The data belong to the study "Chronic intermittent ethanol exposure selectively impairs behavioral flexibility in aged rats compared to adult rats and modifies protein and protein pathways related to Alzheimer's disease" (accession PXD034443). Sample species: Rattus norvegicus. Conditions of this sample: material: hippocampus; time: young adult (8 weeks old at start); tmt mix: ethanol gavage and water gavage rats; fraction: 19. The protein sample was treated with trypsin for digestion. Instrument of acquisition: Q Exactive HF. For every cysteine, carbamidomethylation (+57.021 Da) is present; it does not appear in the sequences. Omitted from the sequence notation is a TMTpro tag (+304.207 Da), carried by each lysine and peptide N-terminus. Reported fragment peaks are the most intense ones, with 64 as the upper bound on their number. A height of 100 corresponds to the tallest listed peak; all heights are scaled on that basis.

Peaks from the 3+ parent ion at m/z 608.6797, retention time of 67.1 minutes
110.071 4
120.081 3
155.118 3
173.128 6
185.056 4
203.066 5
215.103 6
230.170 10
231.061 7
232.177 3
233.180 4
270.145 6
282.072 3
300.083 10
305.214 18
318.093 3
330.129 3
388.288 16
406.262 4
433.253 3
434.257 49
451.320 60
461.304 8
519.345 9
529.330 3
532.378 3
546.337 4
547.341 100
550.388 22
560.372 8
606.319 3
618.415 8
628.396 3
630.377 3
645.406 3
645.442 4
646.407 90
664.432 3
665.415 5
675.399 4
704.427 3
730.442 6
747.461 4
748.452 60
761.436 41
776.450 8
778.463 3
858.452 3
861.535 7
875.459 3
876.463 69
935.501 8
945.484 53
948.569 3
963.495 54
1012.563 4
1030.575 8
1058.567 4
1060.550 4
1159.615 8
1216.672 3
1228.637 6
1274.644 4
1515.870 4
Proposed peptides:
#1 ELVDDSITN(-17.03)VK [0.75]
Peak identities:
m/z 451.320: y1
m/z 550.388: y2
m/z 748.452: y4
m/z 861.535: y5
m/z 948.569: y6
m/z 434.257: b1
m/z 547.341: b2
m/z 646.407: b3
m/z 761.436: b4
m/z 876.463: b5
m/z 963.495: b6
m/z 1274.644: b9
m/z 532.378: y2-H2O
m/z 630.377: y3-NH3
m/z 730.442: y4-H2O
m/z 529.330: b2-H2O
m/z 628.396: b3-H2O
m/z 858.452: b5-H2O
m/z 945.484: b6-H2O
m/z 1058.567: b7-H2O
m/z 1159.615: b8-H2O
m/z 406.262: a1
m/z 519.345: a2
m/z 618.415: a3
m/z 935.501: a6
m/z 185.056: internal-DS-H2O
m/z 203.066: internal-DS
m/z 215.103: internal-VD
m/z 231.061: internal-DD
m/z 300.083: internal-DDS-H2O
m/z 318.093: internal-DDS
m/z 330.129: internal-VDD
m/z 305.214: intact tag